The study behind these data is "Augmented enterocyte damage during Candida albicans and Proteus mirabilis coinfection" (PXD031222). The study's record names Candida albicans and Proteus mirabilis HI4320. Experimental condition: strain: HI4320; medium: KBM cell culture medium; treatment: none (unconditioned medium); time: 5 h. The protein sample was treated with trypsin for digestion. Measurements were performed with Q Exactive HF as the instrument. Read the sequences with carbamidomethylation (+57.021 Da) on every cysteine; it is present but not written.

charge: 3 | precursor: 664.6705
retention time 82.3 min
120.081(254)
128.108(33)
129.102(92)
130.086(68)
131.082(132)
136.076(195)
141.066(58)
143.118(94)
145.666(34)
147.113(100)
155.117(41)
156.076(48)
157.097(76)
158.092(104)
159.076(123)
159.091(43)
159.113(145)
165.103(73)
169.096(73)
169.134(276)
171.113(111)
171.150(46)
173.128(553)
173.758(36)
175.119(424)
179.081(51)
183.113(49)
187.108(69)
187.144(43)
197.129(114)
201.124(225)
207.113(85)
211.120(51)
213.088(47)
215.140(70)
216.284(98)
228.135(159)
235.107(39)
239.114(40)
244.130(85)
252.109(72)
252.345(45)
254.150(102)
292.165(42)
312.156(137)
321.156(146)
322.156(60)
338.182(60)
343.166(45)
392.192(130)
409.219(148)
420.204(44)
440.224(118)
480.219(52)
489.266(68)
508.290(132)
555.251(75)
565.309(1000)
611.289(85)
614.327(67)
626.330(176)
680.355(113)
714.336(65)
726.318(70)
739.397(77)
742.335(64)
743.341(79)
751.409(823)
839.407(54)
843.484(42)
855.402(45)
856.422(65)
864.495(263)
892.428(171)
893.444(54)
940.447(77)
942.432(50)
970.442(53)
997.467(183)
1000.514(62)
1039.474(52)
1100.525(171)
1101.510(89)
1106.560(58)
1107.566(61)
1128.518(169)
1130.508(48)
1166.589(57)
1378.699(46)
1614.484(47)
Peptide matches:
* GTLN[+0.9840]ARPDNGMLSVGVAYR, probability 0.55
* GTLNARPDN[+0.9840]GMLSVGVAYR, probability 0.40
The peaks do not settle the modification site.
Protein match: Outer membrane protein A (ompA, B4EVD6) | Protein's organism: Proteus mirabilis
Ions assigned for the first candidate: 175.119 (y1) | 338.182 (y2) | 409.219 (y3) | 508.290 (y4) | 565.309 (y5) | 751.409 (y7) | 864.495 (y8) | 1166.589 (y11) | 159.076 (b2) | 614.327 (b6) | 940.447 (b9) | 997.467 (b10) | 1128.518 (b11) | 158.092 (y1-NH3) | 321.156 (y2-NH3) | 392.192 (y3-NH3) | 489.266 (y9-H2O++) | 141.066 (b2-H2O) | 254.150 (b3-H2O) | 131.082 (a2) | 129.102 (internal VG-CO) | 143.118 (internal VA-CO) | 157.097 (internal VG) | 159.113 (internal SV-CO) | 169.096 (internal SV-H2O) | 171.113 (internal VA) | 173.128 (internal LS-CO) | 183.113 (internal LS-H2O) | 187.108 (internal SV) | 187.144 (internal TL-CO) | 197.129 (internal TL-H2O) | 201.124 (internal LS) | 207.113 (internal AY-CO) | 213.088 (internal PD) | 215.140 (internal TL) | 228.135 (internal GVA) | 235.107 (internal AY) | 244.130 (internal SVG) | 440.224 (internal N[+0.9840]ARP) | 136.076 (imm Y)